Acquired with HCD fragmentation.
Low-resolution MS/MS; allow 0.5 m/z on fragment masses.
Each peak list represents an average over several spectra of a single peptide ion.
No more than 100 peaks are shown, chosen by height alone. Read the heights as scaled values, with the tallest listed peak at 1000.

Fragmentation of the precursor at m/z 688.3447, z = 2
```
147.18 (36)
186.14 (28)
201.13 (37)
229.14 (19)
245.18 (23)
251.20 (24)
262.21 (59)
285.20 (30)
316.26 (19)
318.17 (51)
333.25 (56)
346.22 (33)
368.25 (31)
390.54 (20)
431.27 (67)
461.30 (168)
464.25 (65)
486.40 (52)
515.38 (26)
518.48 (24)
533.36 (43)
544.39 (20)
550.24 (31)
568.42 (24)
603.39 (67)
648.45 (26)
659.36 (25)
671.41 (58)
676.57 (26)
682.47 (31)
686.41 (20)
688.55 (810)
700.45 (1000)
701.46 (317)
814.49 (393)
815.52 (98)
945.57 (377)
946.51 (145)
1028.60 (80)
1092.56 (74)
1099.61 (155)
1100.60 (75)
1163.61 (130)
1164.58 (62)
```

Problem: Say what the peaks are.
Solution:
m/z 262.21: y2
m/z 333.25: y3
m/z 461.30: y5
m/z 603.39: y7
m/z 700.45: y8
m/z 814.49: y9
m/z 945.57: y10
m/z 1092.56: y11
m/z 1163.61: y12
m/z 431.27: b4
m/z 245.18: y2-NH3
m/z 316.26: y3-NH3
m/z 515.38: y6-NH3
m/z 682.47: y8-H2O
m/z 464.25: y10-H2O++
m/z 544.39: b5-H2O
m/z 659.36: b6-NH3
m/z 648.45: a6
m/z 701.46: y8 13C
m/z 815.52: y9 13C
m/z 946.51: y10 13C
m/z 1164.58: y12 13C

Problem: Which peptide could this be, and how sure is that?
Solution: LVAM(ox)MNPAAGAASR
Certainty: confident

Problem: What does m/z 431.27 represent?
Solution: m/z 431.27 is due to b4, that is, the first 4 residues (LVAM), charge 1+.

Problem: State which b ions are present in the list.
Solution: b4.

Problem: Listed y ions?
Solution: y2, y3, y5, y7, y8, y9, y10, y11 and y12.